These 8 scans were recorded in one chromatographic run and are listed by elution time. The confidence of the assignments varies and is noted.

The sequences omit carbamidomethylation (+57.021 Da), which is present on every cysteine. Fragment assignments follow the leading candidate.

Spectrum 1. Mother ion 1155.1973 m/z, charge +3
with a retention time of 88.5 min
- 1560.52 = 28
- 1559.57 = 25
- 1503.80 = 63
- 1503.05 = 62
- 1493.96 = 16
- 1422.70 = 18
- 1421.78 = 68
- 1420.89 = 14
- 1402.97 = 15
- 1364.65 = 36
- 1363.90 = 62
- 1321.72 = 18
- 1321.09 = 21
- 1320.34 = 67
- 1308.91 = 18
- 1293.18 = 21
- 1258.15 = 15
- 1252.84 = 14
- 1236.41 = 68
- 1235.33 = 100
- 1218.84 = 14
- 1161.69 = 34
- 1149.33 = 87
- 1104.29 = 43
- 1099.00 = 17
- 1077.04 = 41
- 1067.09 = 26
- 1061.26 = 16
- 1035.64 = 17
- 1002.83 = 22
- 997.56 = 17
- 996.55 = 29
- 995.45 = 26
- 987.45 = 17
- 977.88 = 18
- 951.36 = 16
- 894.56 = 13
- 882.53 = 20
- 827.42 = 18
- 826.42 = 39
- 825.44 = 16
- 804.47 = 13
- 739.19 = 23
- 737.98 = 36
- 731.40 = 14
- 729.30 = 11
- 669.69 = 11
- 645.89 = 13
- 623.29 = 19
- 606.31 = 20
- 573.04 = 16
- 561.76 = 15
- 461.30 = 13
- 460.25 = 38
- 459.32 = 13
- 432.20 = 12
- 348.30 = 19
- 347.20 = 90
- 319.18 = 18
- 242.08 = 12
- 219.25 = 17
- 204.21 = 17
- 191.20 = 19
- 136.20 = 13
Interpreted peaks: y2+ +GK at 204.21; y3+ +N(deam) at 319.18; y6+ +GTE at 606.31; y8+ +GY at 826.42; y10+ +AV at 996.55; y15+ at 1503.80; y22++ at 1104.29; y23++ +D at 1161.69; y24++ +F at 1235.33; y26++ +GI at 1320.34; y27++ +S at 1363.90; y29++ +YD at 1503.05; y30++ +L at 1559.57; b2+ +AF at 219.25; b3+ +Q at 347.20; b4+ +L at 460.25; b5+ +Y at 623.29; b7+ +DS at 825.44; b8+ +G at 882.53; b9+ +I at 995.45; a2+ at 191.20; a4+ at 432.20; b27-H2O++ or y28++ at 1420.89; precursor-H2O+++ at 1149.33; imm. Y at 136.20; b4+ iso1 at 461.30; y8+ iso1 at 827.42; y10+ iso1 at 997.56
Peptide candidates:
1) AFQLYDSGIFDGSCGTQLDHGVVAVGYGTEN(deam)GK, 0.98
Explained intensity: 56% | Observed mass: 3462.570 Da

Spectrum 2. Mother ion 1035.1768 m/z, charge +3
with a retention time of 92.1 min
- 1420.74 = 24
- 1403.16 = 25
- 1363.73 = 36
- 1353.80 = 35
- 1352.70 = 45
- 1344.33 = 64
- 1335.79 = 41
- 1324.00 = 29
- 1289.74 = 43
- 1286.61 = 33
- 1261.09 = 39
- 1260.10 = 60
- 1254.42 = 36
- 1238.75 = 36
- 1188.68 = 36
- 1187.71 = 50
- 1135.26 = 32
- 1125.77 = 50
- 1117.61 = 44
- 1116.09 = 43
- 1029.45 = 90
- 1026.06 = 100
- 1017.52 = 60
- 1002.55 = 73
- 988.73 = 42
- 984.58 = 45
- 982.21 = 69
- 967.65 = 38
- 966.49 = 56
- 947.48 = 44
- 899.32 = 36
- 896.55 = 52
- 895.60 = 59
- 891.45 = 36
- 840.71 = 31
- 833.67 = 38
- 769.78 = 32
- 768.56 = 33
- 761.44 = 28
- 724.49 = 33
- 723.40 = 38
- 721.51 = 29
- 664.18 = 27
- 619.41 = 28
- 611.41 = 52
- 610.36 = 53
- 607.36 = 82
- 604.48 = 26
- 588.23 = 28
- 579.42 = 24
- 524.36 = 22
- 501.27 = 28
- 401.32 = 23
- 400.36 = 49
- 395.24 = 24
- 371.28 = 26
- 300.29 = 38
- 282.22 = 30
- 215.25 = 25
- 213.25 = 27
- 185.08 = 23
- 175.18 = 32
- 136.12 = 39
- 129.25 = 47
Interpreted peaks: y1+ +R at 175.18; y3+ +YG at 395.24; y5+ +PD at 607.36; y9++ at 501.27; y11+ +GE at 1187.71; y16++ at 891.45; y25++ at 1403.16; b2+ +AL at 185.08; b13+ at 1420.74; y2-NH3+ at 215.25; b15++ or y7+ at 833.67; imm. Y at 136.12; y11+ iso1 at 1188.68
Peptide candidates:
1) ALIAALEHNCDLVNMSYGEPALLPDYGR as its M+1 isotope, 0.85
2) something else, 0.15
Explained intensity: 18% | Observed mass: 3102.509 Da (M+1 peak)

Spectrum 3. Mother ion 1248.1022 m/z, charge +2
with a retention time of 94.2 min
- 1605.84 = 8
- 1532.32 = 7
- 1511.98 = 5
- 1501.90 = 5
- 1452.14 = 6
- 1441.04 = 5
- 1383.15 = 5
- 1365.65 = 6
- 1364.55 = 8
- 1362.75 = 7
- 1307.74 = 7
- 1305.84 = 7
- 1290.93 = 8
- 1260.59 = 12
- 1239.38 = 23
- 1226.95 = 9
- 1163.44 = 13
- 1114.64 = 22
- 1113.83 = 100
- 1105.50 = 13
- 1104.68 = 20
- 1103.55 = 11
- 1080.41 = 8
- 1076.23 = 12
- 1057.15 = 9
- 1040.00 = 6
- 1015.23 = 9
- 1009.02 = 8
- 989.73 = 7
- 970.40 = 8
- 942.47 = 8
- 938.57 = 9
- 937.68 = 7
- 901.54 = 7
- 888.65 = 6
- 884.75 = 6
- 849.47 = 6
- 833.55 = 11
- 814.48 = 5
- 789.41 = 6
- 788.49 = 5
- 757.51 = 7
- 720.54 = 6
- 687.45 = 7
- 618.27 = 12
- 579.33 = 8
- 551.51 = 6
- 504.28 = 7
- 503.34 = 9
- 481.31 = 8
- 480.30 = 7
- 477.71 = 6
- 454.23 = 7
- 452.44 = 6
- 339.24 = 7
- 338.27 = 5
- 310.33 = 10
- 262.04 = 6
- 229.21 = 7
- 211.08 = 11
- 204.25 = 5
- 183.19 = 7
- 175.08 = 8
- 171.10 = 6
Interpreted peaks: y1+ +R at 175.08; y2+ +S at 262.04; y5+ +GLA at 503.34; y6+ +D at 618.27; y8+ +GL at 788.49; y10+ +CQ at 1076.23; y20++ at 1113.83; y21++ +V at 1163.44; b2+ +GL at 171.10; b5+ +VPL at 480.30; b6+ +V at 579.33; y11-H2O+ at 1260.59; y20-H2O++ at 1104.68; a4+ at 339.24; a5+ at 452.44; a6+ at 551.51; precursor-H2O++ at 1239.38
Peptide candidates:
1) GLVPLVGSYDESW(ox)CQGLDGLASR, 0.70
2) something else, 0.30
Observed mass: 2494.190 Da

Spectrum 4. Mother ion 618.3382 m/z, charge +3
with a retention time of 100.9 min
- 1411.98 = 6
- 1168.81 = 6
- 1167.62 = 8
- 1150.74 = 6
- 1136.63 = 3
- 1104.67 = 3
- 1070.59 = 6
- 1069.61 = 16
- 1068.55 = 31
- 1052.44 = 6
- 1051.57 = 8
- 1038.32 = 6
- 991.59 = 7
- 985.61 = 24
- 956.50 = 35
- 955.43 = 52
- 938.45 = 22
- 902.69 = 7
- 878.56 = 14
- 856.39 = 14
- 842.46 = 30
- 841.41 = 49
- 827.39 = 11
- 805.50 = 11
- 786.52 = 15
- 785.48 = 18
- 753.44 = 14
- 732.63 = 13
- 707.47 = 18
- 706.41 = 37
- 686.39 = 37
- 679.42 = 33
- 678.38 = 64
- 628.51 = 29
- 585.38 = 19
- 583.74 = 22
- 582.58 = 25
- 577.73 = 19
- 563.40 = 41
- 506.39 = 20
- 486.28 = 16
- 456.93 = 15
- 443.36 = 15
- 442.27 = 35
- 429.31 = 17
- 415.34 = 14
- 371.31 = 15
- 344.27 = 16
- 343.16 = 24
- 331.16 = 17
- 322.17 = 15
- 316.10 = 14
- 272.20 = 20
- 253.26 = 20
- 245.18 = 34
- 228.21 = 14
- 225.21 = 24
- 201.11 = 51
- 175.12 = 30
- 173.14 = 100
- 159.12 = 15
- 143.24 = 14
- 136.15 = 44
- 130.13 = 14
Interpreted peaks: y1+ +R at 175.12; y2+ +F at 322.17; y4+ +AL at 506.39; y5+ +G at 563.40; y6+ +N(deam) at 678.38; y7+ +Y at 841.41; y8+ +N at 955.43; y9+ +L at 1068.55; y10+ +V at 1167.62; y12++ +PF at 706.41; y15++ +AVA at 827.39; b2+ +TV at 201.11; b3+ +A at 272.20; b4+ +V at 371.31; b5+ +A at 442.27; b7+ +PF at 686.39; b8+ +V at 785.48; y8-NH3+ at 938.45; y9-NH3+ at 1051.57; y10-NH3+ at 1150.74; a2+ at 173.14; imm. Y at 136.15; y6+ iso1 at 679.42; y7+ iso1 at 842.46; y8+ iso1 at 956.50; y9-NH3+ iso1 at 1052.44; y9+ iso1 at 1069.61; y10+ iso1 at 1168.81
Peptide candidates:
1) TVAVAPFVLNYN(deam)GALFR, 0.99
Explained intensity: 60% | Observed mass: 1851.993 Da

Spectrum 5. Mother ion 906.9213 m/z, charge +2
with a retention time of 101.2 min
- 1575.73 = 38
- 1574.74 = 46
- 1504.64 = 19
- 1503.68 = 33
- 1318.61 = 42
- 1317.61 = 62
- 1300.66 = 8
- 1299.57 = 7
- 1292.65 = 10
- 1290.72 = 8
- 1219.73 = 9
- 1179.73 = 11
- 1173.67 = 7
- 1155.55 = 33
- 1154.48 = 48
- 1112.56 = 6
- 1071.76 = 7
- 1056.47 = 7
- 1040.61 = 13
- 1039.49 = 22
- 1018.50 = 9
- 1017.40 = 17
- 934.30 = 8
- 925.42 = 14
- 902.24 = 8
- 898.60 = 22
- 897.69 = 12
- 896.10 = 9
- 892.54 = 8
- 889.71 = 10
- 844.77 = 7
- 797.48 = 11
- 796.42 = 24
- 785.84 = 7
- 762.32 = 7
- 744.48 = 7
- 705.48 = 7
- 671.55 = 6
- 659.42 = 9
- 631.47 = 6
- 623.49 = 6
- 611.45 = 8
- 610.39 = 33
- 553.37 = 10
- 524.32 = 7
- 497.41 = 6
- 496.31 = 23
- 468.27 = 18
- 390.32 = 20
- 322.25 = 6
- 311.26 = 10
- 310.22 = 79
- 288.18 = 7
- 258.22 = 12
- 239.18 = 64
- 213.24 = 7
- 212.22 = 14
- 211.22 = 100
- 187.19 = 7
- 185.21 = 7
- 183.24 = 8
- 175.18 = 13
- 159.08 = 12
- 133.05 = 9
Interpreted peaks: y1+ +R at 175.18; y3+ +SQ at 390.32; y4+ +Y at 553.37; y5+ +G at 610.39; y6+ +W at 796.42; y7+ +E at 925.42; y8+ +N at 1039.49; y9+ +D at 1154.48; y10+ +Y at 1317.61; y11+ +W at 1503.68; y12+ +A at 1574.74; b2+ +(+26)-VI at 239.18; b3+ +A at 310.22; b4+ +W at 496.31; b5+ +Y at 659.42; b8+ +DNE at 1017.40; y10-H2O+ at 1299.57; y10-NH3+ at 1300.66; a2+ at 211.22; a4+ at 468.27; a5+ at 631.47; imm. W at 159.08; b4+ iso1 at 497.41; y5+ iso1 at 611.45; y6+ iso1 at 797.48; b8+ iso1 at 1018.50; y8+ iso1 at 1040.61; y9+ iso1 at 1155.55; y10+ iso1 at 1318.61; y11+ iso1 at 1504.64; y12+ iso1 at 1575.73
Peptide candidates:
1) (+26)-VIAWYDNEWGYSQR, 0.85
2) something else, 0.15
Explained intensity: 75% | Observed mass: 1811.828 Da

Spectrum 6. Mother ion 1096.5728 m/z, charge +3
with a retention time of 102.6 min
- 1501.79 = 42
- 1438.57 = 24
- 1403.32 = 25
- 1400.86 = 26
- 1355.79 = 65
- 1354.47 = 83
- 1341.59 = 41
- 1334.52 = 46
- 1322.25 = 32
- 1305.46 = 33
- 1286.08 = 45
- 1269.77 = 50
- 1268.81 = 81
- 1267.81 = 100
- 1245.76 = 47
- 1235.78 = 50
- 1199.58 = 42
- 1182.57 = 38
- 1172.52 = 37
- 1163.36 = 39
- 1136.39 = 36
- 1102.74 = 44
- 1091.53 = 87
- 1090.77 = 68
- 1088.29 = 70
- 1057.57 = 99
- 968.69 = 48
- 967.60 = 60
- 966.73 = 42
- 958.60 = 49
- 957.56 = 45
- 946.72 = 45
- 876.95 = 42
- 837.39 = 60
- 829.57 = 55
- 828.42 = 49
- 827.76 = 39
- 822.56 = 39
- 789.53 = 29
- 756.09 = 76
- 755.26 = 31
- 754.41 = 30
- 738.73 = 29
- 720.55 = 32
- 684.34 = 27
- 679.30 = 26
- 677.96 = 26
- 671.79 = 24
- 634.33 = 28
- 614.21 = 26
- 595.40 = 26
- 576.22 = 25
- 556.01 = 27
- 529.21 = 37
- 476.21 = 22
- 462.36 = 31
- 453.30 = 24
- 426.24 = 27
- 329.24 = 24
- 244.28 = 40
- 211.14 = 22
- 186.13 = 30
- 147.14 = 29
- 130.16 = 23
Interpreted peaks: y9+ at 1057.57; y11+ +PL at 1267.81; y11++ at 634.33; y12++ +S at 677.96; y13+ +F at 1501.79; b8+ at 828.42; b12++ at 614.21; b13+ +D at 1341.59; b13++ at 671.79; b15++ +PA at 755.26; b16++ +Y at 837.39; b23++ at 1199.58; y11+ iso1 at 1268.81
Peptide candidates:
1) RLGSEVSVQGNVDPAYLFSPLPALTEEIER as its M+1 isotope, 0.90
Explained intensity: 24% | Observed mass: 3286.697 Da (M+1 peak)

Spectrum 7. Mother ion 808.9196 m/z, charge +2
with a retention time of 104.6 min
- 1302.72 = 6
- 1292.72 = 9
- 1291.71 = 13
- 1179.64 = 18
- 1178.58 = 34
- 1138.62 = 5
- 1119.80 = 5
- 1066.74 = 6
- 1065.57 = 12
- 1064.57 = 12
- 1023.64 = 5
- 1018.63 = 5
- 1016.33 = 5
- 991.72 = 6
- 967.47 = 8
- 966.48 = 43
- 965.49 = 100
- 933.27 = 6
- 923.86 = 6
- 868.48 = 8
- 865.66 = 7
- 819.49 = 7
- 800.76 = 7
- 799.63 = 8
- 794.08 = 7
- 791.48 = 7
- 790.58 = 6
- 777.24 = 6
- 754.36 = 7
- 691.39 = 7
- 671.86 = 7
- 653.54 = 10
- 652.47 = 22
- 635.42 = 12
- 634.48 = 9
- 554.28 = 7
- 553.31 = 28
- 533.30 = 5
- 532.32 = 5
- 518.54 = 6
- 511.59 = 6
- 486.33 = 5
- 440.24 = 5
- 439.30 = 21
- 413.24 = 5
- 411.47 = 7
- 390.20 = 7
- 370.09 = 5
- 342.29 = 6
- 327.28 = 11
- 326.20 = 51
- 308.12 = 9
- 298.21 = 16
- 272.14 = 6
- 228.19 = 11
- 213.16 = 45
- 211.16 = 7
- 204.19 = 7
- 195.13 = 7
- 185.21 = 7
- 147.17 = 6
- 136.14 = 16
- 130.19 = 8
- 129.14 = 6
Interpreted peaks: y1+ +K at 147.17; y2+ +G at 204.19; y4+ +DA at 390.20; y7+ +EWY at 868.48; y8+ +P at 965.49; y10+ +NV at 1178.58; y11+ +I at 1291.71; b2+ +(ac)-IG at 213.16; b3+ +I at 326.20; b4+ +I at 439.30; b6+ +NV at 652.47; y1-H2O+ at 129.14; y1-NH3+ at 130.19; b2-H2O+ at 195.13; b3-H2O+ at 308.12; b6-H2O+ at 634.48; b6-NH3+ at 635.42; a2+ at 185.21; a3+ at 298.21; a4+ at 411.47; y5+ or b5+ at 553.31; y9+ or b9+ at 1064.57; imm. Y at 136.14; b4+ iso1 at 440.24; b6+ iso1 at 653.54; y8+ iso1 at 966.48; y10+ iso1 at 1179.64; y11+ iso1 at 1292.72
Peptide candidates:
1) (ac)-IGIINVPEWYDAGK, 0.70
2) something else, 0.30
Observed mass: 1615.825 Da

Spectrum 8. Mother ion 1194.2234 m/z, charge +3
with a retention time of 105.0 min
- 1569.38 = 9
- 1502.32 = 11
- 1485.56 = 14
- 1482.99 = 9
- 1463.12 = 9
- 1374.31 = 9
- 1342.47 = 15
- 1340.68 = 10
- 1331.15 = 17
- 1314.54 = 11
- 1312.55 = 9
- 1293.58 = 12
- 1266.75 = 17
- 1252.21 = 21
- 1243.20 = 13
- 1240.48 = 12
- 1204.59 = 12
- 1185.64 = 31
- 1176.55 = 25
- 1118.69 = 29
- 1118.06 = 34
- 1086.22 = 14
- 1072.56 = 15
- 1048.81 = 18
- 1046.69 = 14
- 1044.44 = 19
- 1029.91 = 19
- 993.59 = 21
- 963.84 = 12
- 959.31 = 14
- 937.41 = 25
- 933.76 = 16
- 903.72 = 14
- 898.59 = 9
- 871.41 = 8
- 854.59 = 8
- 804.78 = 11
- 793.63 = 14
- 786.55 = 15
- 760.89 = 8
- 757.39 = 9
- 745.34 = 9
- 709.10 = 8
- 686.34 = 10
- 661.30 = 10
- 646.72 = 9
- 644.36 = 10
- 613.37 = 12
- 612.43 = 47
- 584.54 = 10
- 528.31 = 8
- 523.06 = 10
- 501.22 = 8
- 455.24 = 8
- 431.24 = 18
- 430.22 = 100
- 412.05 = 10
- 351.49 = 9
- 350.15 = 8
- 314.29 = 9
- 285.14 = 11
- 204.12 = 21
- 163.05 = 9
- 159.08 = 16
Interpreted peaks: y2+ +GK at 204.12; y4+ +PE at 430.22; y6+ +TI at 644.36; y18++ at 1029.91; b2+ +FH at 285.14; b5+ +DLV at 612.43; b8+ +PID at 937.41; y10-NH3+ at 1044.44; y11-NH3+ at 1204.59; b7++ or y4-H2O+ at 412.05; b11+ or y22++ at 1293.58; imm. W at 159.08; y4+ iso1 at 431.24; b5+ iso1 at 613.37
Peptide candidates:
1) FHDLVPIDGLWIDM(ox)NEVSNFCSGLCTIPEGK as its M+1 isotope, 0.75
2) FHDLVPIDGLWIDM(ox)N(deam)EVSNFCSGLCTIPEGK, 0.10
3) something else, 0.15
The extra dalton could be deamidation or an isotope peak.
Observed mass: 3579.648 Da (M+1 peak)

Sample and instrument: The material is from Arabidopsis thaliana. Sample conditions: material: seedlings; time: 10 days old. Proteins were subjected to digestion with trypsin. Recorded on Orbitrap Fusion. Fragment m/z values are accurate only to about 0.5.